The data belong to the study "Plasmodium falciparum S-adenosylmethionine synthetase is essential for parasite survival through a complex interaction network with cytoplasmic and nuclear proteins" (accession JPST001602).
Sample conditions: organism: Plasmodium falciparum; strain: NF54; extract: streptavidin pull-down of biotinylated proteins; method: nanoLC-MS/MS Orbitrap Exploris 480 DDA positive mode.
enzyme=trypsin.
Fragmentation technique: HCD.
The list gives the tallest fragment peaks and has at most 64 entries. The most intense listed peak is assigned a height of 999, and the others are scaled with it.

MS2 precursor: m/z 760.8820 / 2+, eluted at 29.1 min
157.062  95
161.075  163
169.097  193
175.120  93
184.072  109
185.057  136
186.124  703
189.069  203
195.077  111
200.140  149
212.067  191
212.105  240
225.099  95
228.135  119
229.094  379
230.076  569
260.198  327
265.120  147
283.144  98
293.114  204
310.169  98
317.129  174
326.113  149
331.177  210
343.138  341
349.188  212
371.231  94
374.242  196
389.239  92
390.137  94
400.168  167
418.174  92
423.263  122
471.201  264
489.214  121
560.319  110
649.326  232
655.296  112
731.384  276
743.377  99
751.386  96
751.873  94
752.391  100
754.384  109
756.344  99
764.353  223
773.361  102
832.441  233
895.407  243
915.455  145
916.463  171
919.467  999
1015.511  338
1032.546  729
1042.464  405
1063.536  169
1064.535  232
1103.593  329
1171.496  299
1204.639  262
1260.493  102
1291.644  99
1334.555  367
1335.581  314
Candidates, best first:
  GMQTAISTGNWNIK - confident, 99%
Elemental formula: C65H105N19O21S
Precursor mass error: +2.7 ppm
Bonds covered: 10 of 13
Precursor neutral mass: 1519.749 Da
Residues the ladder does not order: G1-M2, G9-N10, I13-K14
Labelled peaks: 161.075 a2, 189.069 b2, 260.198 y2, 317.129 b3, 374.242 y3, 400.168 b4-H2O, 418.174 b4, 471.201 b5-H2O, 489.214 b5, 560.319 y4, 731.384 y6, 751.873 precursor-H2O++, 773.361 b8-NH3, 832.441 y7, 919.467 y8, 1015.511 y9-NH3, 1032.546 y9, 1103.593 y10, 1204.639 y11
Apparently also in the isolation window: GKYEFMDMEEIK [z=2] - 186.124 b2, 349.188 b3, 389.239 y3, 649.326 y5, 756.344 b6, 764.353 y6, 1042.464 y8, 1260.493 b10